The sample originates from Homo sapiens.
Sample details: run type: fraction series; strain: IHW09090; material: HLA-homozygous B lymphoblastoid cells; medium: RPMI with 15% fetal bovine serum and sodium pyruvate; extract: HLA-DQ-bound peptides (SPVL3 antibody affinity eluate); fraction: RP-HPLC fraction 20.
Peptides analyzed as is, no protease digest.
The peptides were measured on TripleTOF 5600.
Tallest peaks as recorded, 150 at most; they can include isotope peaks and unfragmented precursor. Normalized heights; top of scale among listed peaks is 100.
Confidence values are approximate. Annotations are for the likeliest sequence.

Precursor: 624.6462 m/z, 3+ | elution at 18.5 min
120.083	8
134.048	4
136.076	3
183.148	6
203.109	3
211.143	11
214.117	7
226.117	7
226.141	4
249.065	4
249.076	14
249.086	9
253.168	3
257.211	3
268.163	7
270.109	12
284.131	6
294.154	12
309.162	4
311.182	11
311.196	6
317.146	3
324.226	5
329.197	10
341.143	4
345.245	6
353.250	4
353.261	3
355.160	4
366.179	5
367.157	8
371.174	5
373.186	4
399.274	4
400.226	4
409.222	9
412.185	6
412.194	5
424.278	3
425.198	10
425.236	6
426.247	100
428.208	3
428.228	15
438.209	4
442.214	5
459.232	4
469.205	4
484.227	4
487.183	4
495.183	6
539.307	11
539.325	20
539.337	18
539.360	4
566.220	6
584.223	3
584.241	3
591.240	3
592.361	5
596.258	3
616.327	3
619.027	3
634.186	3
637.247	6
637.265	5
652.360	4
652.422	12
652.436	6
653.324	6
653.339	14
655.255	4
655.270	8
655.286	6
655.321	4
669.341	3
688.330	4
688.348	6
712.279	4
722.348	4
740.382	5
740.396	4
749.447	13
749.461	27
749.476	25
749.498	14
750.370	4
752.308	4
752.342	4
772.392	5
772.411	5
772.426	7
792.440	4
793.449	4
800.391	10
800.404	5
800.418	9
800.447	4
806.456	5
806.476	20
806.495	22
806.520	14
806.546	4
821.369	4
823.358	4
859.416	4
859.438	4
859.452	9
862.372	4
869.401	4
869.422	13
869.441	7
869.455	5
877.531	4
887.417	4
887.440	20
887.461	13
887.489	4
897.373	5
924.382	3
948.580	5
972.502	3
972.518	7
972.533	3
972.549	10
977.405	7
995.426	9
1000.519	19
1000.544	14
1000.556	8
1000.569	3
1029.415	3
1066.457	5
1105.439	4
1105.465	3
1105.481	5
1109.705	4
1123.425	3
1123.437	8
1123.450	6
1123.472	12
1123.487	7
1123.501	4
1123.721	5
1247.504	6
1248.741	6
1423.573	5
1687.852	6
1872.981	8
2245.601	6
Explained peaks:
y3 329.197
y4 426.247
y5 539.325
y6 652.422
y7 749.461
y8 806.495
y9 877.531
y10 948.580
b7 584.241
b8 655.270
b11 924.382
b12 995.426
b13 1066.457
b14 1123.472
y4-NH3 409.222
b6-H2O 495.183
b7-H2O 566.220
b8-H2O 637.265
b12-H2O 977.405
b14-H2O 1105.465
GPD internal 270.109
PDAAG internal 412.185
Proposed sequence: GDAGPDAAGPDAAGPLLPGRP (prob. 90%)
PTMs: none
Precursor mass error: -0.3 ppm
Explained intensity: 27%
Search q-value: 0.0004
Taxon: Homo sapiens